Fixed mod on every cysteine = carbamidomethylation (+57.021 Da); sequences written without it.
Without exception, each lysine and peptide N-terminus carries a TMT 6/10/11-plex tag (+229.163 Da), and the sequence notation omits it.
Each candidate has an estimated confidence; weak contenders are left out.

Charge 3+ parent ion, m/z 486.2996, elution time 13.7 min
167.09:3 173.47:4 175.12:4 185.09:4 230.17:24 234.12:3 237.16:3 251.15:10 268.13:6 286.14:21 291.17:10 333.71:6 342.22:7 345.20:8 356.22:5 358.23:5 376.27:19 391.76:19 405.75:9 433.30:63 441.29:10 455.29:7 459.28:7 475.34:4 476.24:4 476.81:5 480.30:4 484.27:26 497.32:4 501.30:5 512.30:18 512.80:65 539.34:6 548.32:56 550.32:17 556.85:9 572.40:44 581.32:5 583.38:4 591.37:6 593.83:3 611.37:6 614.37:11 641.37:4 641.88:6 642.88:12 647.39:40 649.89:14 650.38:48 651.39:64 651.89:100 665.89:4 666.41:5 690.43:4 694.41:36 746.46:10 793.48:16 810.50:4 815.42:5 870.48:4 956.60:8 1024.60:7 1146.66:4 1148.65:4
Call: DRPLVVDGK
Match confidence: 99%
Could also be: n/a
Molecular formula: C59[13C]8H115N15[15N]2O18 | Intensity explained: 47% | Bonds covered: 7 of 8 | From protein: Elongation factor 1-gamma-like protein (CTHT_0067860, G0SGX0) | Residues: 394-402 | Measured neutral mass: 1455.877 Da | Cleavage: one end was not made by the enzyme
Marked peaks: cleaved tag 230.17; b2++ 251.15; b3-NH3++ 291.17; b1+ 345.20; b4++ 356.22; y1+ 376.27; b5++ 405.75; y2+ 433.30; b6++ 455.29; precursor-H2O+++ 480.30; b2-NH3+ 484.27; b2+ 501.30; b7++ 512.80; y3+ 548.32; y8++ 556.85; b3-NH3+ 581.32; y4+ 647.39; b4-NH3+ 694.41; y5+ 746.46; b5-NH3+ 793.48; b5+ 810.50; y7+ 956.60; b7+ 1024.60

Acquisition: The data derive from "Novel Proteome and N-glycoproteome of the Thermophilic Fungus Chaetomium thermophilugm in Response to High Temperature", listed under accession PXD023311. Taxon: Thermochaetoides thermophila. The sample: strain: CGMCC 3.17990; material: mycelium; medium: CCM medium; time: 3 days growth; temperature: 30, 50 and 55 °C mixed in one TMT set; fraction: 2. Digestion protease: trypsin. Mass spectrometer: Q Exactive Plus. Fragmentation method: HCD.